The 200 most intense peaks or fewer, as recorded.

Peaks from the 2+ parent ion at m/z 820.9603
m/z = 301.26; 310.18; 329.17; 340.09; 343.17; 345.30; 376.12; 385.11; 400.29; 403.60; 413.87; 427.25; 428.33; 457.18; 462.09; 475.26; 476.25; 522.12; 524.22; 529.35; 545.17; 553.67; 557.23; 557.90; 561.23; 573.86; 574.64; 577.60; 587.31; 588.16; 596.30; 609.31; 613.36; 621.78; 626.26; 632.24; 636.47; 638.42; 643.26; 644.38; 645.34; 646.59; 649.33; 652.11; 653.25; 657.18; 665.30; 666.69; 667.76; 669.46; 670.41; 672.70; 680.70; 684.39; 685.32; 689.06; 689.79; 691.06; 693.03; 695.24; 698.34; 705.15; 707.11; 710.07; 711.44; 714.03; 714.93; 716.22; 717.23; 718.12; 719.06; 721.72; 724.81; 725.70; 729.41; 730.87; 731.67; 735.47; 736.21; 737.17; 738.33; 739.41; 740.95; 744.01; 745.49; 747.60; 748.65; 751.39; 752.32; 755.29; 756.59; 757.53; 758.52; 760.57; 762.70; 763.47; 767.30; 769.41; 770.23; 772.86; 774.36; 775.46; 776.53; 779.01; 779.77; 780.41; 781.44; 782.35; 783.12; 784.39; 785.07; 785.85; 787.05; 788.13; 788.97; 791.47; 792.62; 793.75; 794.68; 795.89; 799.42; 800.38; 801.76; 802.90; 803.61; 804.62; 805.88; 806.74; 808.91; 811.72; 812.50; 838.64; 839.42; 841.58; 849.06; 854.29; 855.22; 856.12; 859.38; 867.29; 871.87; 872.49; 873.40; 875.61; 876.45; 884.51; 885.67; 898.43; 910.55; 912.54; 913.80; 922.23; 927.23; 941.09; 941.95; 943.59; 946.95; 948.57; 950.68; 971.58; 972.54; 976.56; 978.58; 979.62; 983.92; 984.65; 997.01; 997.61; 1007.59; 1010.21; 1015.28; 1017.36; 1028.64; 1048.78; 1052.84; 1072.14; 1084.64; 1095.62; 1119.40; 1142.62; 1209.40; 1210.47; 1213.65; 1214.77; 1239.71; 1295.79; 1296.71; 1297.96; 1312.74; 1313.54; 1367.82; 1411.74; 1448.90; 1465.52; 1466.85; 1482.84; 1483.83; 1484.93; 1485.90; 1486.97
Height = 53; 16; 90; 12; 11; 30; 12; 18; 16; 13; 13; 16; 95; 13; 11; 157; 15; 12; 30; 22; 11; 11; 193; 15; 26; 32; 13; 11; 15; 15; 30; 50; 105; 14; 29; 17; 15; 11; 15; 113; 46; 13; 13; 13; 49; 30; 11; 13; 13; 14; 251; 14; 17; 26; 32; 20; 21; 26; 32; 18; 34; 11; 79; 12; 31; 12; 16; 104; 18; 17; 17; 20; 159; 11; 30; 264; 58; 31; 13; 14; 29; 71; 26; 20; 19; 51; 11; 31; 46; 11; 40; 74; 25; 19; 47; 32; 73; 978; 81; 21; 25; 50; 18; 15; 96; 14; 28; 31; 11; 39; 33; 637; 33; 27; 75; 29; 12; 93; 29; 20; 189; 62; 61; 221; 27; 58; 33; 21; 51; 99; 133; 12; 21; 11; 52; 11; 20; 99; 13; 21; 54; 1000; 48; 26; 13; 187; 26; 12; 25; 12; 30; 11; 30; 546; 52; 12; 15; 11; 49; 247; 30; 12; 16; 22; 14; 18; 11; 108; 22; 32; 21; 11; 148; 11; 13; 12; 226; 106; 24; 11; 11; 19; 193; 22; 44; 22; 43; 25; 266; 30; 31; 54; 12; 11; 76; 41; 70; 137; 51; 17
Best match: (tmt)-VVESLDVGPNQVR (confident, 99%)
Theoretical neutral mass: 1639.9096 Da
Bonds covered: 11 of 12
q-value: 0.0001
Stretches of unproven order: P9-N10
Peak assignments: a1 (301.26); b1 (329.17); b2 (428.33); a3 (529.35); y5-NH3 (596.30); y5 (613.36); b4 (644.38); b4 13C (645.34); y6 (670.41); a5 (729.41); b5-H2O (739.41); b5 (757.53); b5 13C (758.52); y7 (769.41); y7 13C (770.23); b6 (872.49); b6 13C (873.40); y8 (884.51); y8 13C (885.67); b7 (971.58); b7 13C (972.54); y9-H2O (979.62); y9 (997.61); b8 (1028.64); y10 (1084.64); y11 (1213.65); y11 13C (1214.77); b10 (1239.71); y12 (1312.74); y12 13C (1313.54); b11 (1367.82); b12 (1466.85)

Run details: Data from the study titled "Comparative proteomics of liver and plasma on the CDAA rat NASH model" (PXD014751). Sample origin: Rattus norvegicus. Recorded for this sample: strain: Han Wistar (RjHan:WI); time: 12 weeks on diet; diet: CDAA and CSAA animals mixed in one TMT plex. Proteins were cut into peptides with trypsin. Fragment spectra were generated by CID and measured on Orbitrap Fusion Lumos. Fragment m/z values are accurate only to about 0.5.